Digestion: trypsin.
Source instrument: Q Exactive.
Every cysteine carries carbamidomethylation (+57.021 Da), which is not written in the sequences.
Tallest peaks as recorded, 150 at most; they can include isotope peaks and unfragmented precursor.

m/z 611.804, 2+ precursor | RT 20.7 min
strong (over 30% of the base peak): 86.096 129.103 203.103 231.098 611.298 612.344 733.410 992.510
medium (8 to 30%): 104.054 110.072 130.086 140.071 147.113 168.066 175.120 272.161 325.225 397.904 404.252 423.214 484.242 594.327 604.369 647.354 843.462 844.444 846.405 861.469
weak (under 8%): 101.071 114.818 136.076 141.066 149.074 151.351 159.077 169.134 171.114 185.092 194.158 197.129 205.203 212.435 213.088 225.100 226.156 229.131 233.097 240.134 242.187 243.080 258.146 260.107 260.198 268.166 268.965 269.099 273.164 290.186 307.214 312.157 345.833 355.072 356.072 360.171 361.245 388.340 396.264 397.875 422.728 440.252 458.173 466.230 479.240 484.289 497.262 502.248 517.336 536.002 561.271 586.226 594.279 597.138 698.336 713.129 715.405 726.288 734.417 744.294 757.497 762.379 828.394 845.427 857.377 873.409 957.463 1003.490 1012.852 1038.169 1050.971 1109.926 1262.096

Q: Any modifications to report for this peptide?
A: None to report.

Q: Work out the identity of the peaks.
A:
  147.113 y1
  404.252 y3
  517.336 y4
  604.369 y5
  733.410 y6
  861.469 y7
  992.510 y8
  231.098 b2
  129.103 y1-H2O
  130.086 y1-NH3
  258.146 y2-H2O
  715.405 y6-H2O
  843.462 y7-H2O
  844.444 y7-NH3
  422.728 y7-NH3²⁺
  213.088 b2-H2O
  203.103 a2
  242.187 internal LK
  260.107 internal MQ
  86.096 imm L/I
  101.071 imm Q
  104.054 imm M
  734.417 y6+i

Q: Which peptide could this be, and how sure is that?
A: TEMQESLKEK
Assignment confidence: confident

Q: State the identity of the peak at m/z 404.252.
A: m/z 404.252 is assigned as y3, that is, the last 3 residues (KEK), charge 1+.

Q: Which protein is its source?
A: ATP-dependent protease ATPase subunit HslU (hslU, A0A0B7GV17, Treponema phagedenis), residues 131 to 140.

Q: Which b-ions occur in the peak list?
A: b2.